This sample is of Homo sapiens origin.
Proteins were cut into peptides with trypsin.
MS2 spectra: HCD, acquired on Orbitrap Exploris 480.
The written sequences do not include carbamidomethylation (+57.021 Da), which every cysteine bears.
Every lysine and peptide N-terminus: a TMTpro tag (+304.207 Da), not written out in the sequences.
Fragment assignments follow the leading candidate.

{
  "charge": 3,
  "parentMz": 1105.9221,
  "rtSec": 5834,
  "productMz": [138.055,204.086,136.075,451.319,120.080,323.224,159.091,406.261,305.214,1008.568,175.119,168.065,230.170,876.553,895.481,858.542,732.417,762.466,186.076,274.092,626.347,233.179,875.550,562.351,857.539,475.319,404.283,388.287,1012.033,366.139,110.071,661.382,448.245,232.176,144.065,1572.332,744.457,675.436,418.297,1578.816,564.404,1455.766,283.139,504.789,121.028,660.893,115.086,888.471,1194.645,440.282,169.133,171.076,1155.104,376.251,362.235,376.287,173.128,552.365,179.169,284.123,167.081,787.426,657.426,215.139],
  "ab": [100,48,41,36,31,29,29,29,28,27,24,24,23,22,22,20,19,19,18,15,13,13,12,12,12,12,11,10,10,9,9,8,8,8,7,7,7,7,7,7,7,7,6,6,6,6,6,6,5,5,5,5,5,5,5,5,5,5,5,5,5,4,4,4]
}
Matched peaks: 136.08 immonium Y, 159.09 immonium W, 406.26 b1, 305.21 whole tag, 1008.57 b7, 175.12 y1, 895.48 b6, 732.42 b5, 562.35 a3, 475.32 a2, 1012.03 y17^2, 661.38 b4, 1455.77 y25^2, 660.89 y9^2, 888.47 y8, 1194.65 b8, 787.43 y7
Likeliest peptide: TPSAAYLWVGTGASEAEKTGAQ[+0.9840]ELLR
Chance of being right: 80%
Measured neutral mass: 3314.744 Da